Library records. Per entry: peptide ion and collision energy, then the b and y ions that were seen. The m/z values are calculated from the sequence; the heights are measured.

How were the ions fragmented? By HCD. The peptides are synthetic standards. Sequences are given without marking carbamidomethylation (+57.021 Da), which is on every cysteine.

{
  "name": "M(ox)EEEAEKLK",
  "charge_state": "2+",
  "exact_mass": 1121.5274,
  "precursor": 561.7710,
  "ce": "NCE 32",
  "x": [147.113, 260.197, 277.085, 388.292, 406.128, 535.170, 588.372, 717.414, 735.250, 846.457, 975.499],
  "abundance": [999, 290, 451, 350, 257, 270, 493, 579, 248, 874, 515],
  "ion": ["y_1", "y_2", "b_2", "y_3", "b_3", "b_4", "y_5", "y_6", "b_6", "y_7", "y_8"]
}

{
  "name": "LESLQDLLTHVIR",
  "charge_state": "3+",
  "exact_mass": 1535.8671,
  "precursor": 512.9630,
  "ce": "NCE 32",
  "x": [175.119, 243.134, 262.669, 288.203, 313.193, 330.166, 369.735, 387.271, 426.277, 443.250, 483.790, 524.330, 547.819, 604.362, 625.378, 647.878, 686.336, 712.399, 738.462, 851.546, 966.573, 1094.632],
  "abundance": [197, 711, 93, 177, 102, 130, 71, 219, 111, 10, 207, 437, 435, 216, 964, 999, 36, 280, 699, 313, 622, 285],
  "ion": ["y_1", "b_2", "y_4++", "y_2", "y_5++", "b_3", "y_6++", "y_3", "y_7++", "b_4", "y_8++", "y_4", "y_9++", "y_10++", "y_5", "y_11++", "b_6", "y_12++", "y_6", "y_7", "y_8", "y_9"]
}

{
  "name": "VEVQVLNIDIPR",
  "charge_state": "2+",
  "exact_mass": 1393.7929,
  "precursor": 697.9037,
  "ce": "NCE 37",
  "x": [175.119, 229.118, 272.172, 328.187, 385.256, 456.245, 500.283, 555.314, 613.367, 727.410, 840.494, 939.562, 1067.621, 1166.689],
  "abundance": [214, 999, 526, 138, 654, 270, 180, 52, 116, 369, 823, 535, 346, 211],
  "ion": ["y_1", "b_2", "y_2", "b_3", "y_3", "b_4", "y_4", "b_5", "y_5", "y_6", "y_7", "y_8", "y_9", "y_10"]
}

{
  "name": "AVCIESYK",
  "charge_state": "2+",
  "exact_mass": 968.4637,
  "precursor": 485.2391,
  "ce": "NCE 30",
  "x": [147.113, 171.113, 310.176, 331.143, 397.208, 400.186, 444.228, 449.721, 526.251, 639.335, 799.365, 898.434],
  "abundance": [124, 269, 52, 82, 155, 264, 12, 47, 231, 300, 999, 32],
  "ion": ["y_1", "b_2", "y_2", "b_3", "y_3", "y_6++", "b_4", "y_7++", "y_4", "y_5", "y_6", "y_7"]
}

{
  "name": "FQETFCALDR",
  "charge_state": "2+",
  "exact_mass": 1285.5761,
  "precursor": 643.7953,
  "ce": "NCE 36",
  "x": [175.119, 276.134, 290.146, 403.230, 405.177, 474.267, 634.298, 781.366, 882.414, 1011.456, 1139.515],
  "abundance": [444, 391, 76, 100, 71, 173, 341, 330, 595, 999, 22],
  "ion": ["y_1", "b_2", "y_2", "y_3", "b_3", "y_4", "y_5", "y_6", "y_7", "y_8", "y_9"]
}

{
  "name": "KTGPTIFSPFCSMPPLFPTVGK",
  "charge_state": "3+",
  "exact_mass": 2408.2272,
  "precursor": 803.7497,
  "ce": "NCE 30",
  "x": [147.113, 204.134, 303.203, 429.758, 465.258, 478.284, 485.272, 501.303, 598.356, 648.372, 662.324, 745.424, 761.456, 832.456, 858.508, 955.561, 1076.578, 1173.634, 1454.681],
  "abundance": [22, 75, 14, 114, 57, 706, 19, 243, 56, 100, 16, 67, 65, 125, 181, 999, 75, 15, 62],
  "ion": ["y_1", "y_2", "y_3", "y_8++", "b_9++", "y_9++", "b_5", "y_5", "b_6", "y_6", "b_12++", "b_7", "y_7", "b_8", "y_8", "y_9", "b_10", "y_11", "b_13"]
}

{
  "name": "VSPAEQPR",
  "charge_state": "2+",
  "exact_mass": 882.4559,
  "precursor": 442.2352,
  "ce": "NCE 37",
  "x": [175.119, 187.108, 272.172, 349.185, 400.230, 529.273, 600.310, 697.363, 784.395],
  "abundance": [71, 100, 181, 391, 216, 555, 999, 634, 81],
  "ion": ["y_1", "b_2", "y_2", "y_6++", "y_3", "y_4", "y_5", "y_6", "y_7"]
}

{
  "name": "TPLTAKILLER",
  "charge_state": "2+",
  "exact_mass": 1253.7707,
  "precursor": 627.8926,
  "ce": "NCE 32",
  "x": [175.119, 199.108, 304.162, 312.192, 386.258, 413.239, 417.246, 421.777, 472.300, 484.277, 528.842, 530.330, 577.369, 612.372, 643.414, 725.456, 771.509, 838.540, 842.546, 943.594, 1056.678, 1080.666, 1153.730],
  "abundance": [468, 330, 38, 366, 38, 197, 129, 33, 254, 92, 346, 294, 998, 78, 576, 57, 575, 34, 773, 999, 410, 39, 34],
  "ion": ["y_1", "b_2", "y_2", "b_3", "y_6++", "b_4", "y_3", "y_7++", "y_8++", "b_5", "y_9++", "y_4", "y_10++", "b_6", "y_5", "b_7", "y_6", "b_8", "y_7", "y_8", "y_9", "b_10", "y_10"]
}

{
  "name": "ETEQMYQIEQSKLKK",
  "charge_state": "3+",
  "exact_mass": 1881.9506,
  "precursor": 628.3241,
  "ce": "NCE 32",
  "x": [147.113, 231.098, 275.208, 302.213, 366.242, 388.292, 430.764, 487.306, 488.199, 516.387, 551.335, 603.419, 619.239, 632.867, 698.387, 731.477, 762.416, 804.882, 826.937, 860.520, 868.930, 877.461, 973.604, 1101.663, 1264.726, 1395.766],
  "abundance": [276, 185, 183, 18, 27, 121, 100, 278, 27, 52, 307, 136, 26, 999, 775, 165, 322, 15, 275, 403, 22, 86, 406, 133, 92, 22],
  "ion": ["y_1", "b_2", "y_2", "y_5++", "y_6++", "y_3", "y_7++", "y_8++", "b_4", "y_4", "y_9++", "y_5", "b_5", "y_10++", "y_11++", "y_6", "y_12++", "b_13++", "y_13++", "y_7", "b_14++", "y_14++", "y_8", "y_9", "y_10", "y_11"]
}

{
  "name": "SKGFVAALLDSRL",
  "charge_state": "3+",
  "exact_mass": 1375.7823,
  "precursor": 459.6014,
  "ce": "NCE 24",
  "x": [132.102, 216.134, 288.203, 295.668, 302.177, 331.187, 358.719, 375.235, 387.729, 490.262, 519.293, 590.330, 603.346, 661.367, 716.430, 774.451, 787.467],
  "abundance": [121, 25, 21, 23, 173, 72, 91, 315, 40, 999, 81, 192, 836, 686, 172, 446, 88],
  "ion": ["y_1", "b_2", "y_2", "b_6++", "y_5++", "b_7++", "y_6++", "y_3", "b_8++", "y_4", "b_5", "b_6", "y_5", "b_7", "y_6", "b_8", "y_7"]
}

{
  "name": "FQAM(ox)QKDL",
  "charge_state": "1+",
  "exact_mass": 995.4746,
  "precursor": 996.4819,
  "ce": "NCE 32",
  "x": [276.134, 347.171, 375.224, 494.207, 503.282, 622.265, 650.318, 721.355, 750.360, 865.387],
  "abundance": [999, 954, 397, 412, 306, 142, 269, 519, 120, 317],
  "ion": ["b_2", "b_3", "y_3", "b_4", "y_4", "b_5", "y_5", "y_6", "b_6", "b_7"]
}

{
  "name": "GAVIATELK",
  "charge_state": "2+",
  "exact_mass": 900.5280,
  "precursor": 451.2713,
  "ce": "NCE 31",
  "x": [129.066, 147.113, 228.134, 260.197, 337.708, 341.218, 389.239, 490.287, 561.324, 674.408, 773.477],
  "abundance": [128, 113, 444, 330, 18, 23, 78, 254, 999, 866, 169],
  "ion": ["b_2", "y_1", "b_3", "y_2", "y_6++", "b_4", "y_3", "y_4", "y_5", "y_6", "y_7"]
}

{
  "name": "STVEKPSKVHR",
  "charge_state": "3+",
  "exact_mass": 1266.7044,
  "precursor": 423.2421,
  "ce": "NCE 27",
  "x": [175.119, 189.087, 206.127, 312.178, 362.217, 411.246, 426.264, 490.785, 539.341, 540.320, 590.844, 626.373, 723.426, 851.521],
  "abundance": [118, 234, 18, 93, 140, 144, 272, 353, 21, 999, 138, 49, 489, 35],
  "ion": ["y_1", "b_2", "y_3++", "y_2", "y_6++", "y_3", "y_7++", "y_8++", "y_4", "y_9++", "y_10++", "y_5", "y_6", "y_7"]
}